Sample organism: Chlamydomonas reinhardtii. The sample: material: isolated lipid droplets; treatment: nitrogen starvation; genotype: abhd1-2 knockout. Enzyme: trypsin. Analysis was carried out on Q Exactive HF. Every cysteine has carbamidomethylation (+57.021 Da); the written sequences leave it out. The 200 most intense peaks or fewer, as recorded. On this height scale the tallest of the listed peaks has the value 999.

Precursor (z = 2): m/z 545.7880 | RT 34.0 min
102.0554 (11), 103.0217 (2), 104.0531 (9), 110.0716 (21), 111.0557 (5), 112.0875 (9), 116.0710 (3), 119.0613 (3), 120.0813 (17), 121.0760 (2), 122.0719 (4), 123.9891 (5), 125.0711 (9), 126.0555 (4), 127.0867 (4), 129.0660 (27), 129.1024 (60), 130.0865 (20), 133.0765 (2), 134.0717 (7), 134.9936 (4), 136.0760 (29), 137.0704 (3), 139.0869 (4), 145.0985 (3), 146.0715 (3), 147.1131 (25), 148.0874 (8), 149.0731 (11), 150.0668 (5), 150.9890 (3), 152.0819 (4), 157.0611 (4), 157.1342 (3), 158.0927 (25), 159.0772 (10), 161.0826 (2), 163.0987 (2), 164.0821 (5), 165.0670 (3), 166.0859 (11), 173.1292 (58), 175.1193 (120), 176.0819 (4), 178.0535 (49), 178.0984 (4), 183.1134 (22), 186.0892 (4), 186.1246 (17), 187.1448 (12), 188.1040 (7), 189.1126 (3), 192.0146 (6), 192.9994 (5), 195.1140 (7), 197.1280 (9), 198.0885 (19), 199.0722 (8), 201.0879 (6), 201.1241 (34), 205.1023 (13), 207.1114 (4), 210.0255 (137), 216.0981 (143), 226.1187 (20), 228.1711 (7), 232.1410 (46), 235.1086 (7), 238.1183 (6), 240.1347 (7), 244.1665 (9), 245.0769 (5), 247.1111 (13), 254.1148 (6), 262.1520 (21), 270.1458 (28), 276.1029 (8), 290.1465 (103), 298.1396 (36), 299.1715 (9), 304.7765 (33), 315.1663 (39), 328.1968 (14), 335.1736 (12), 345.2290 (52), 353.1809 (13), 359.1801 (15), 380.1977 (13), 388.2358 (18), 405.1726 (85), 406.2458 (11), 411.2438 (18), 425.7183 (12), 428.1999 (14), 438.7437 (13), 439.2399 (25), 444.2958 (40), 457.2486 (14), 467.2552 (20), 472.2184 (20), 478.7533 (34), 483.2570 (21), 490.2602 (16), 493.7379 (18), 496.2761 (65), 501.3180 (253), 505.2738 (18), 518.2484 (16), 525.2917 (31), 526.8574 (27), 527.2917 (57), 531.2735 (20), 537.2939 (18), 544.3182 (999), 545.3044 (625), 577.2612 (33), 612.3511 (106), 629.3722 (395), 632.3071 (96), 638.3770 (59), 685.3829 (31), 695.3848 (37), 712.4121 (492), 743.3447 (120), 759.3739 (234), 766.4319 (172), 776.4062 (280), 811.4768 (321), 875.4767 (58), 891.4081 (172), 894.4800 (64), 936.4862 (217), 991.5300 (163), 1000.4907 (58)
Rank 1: TNVM[+15.9949]QGVLGR (99%)
Calculated monoisotopic mass: 1089.5601 Da
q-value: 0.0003
Taxon: Chlamydomonas reinhardtii
Measured neutral mass: 1089.561 Da
Fragment annotation:
104.0531	M immonium
112.0875	R-NH3 immonium
158.0927	y1-NH3
175.1193	y1
188.1040	a2
198.0885	b2-H2O
199.0722	b2-NH3
216.0981	b2
232.1410	y2
298.1396	b3-NH3
315.1663	b3
328.1968	y3-NH3
345.2290	y3
380.1977	y7-NH3²⁺
444.2958	y4
501.3180	y5
612.3511	y6-NH3
629.3722	y6
712.4121	y7-CH4SO
759.3739	y7-NH3
776.4062	y7
811.4768	y8-CH4SO
875.4767	y8